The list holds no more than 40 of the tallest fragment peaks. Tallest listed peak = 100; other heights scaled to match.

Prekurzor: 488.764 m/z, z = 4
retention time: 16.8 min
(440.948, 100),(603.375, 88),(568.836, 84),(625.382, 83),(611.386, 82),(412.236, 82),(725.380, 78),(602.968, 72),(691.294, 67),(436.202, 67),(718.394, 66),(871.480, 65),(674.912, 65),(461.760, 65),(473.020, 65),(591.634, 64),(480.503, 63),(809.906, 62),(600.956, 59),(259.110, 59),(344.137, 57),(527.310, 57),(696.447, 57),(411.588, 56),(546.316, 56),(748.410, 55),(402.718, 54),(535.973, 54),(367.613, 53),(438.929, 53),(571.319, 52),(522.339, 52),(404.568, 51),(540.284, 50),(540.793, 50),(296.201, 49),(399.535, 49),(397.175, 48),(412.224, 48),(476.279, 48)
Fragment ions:
ion	m/z
y10+++	412.224
y9-H2O++	540.284
y9-NH3++	540.793
b6	571.319
b7	718.394
y5	725.380
Peptide: KSGNALFHASTLHRLYH (confidence 0.60)
Measured neutral mass: 1951.027 Da

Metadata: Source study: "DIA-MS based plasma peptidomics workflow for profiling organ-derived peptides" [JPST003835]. The sample is from Mus musculus. Sample preparation did not include digestion with a protease. Spectra were acquired on timsTOF HT.